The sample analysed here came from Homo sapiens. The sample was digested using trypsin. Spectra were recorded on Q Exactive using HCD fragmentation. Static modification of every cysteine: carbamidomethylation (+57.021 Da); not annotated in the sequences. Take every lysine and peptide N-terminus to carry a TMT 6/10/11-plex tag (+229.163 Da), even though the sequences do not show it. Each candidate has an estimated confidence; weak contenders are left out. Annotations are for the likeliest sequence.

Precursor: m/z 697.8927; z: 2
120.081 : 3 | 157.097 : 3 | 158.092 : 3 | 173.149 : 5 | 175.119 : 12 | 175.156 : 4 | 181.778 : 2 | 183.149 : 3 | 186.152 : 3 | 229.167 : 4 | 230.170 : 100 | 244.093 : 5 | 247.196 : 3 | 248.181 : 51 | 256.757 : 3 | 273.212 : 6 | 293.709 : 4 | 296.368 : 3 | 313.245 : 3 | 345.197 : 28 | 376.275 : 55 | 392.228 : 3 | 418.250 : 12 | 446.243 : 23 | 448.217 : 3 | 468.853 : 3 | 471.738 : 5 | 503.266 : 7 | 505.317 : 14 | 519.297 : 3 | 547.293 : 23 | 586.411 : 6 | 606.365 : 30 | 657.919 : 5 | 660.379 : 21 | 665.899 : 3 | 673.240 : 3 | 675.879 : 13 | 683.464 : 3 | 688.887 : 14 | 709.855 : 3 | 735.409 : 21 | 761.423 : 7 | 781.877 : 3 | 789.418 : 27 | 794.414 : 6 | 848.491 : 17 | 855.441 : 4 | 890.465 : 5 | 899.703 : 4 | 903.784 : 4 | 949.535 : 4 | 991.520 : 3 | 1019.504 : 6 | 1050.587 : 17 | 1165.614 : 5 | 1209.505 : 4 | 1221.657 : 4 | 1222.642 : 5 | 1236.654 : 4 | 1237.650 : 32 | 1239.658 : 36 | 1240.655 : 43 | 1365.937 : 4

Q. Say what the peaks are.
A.
ion	m/z
y1 +K	376.275
y2 +E	505.317
y3 +T	606.365
y4 +E	735.409
y5 +L	848.491
y6 +T	949.535
y7 +T	1050.587
b1 +D	345.197
b2 +T	446.243
b3 +T	547.293
b4 +L	660.379
b5 +E	789.418
b6 +T	890.465
b7 +E	1019.504
a2	418.250
a3	519.297
a5	761.423
p-H2O^2	688.887
cleaved tag	230.170

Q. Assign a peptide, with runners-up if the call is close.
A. DTTLETEK (confidence 0.99)

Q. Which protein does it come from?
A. Nipped-B-like protein (NIPBL, Q6KC79), residues 1683 to 1690.

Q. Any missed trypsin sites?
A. There are none.

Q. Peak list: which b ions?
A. b1, b2, b3, b4, b5, b6 and b7.

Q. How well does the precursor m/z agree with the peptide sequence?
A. From the calculated m/z, 697.8926, an error of +0.2 ppm follows.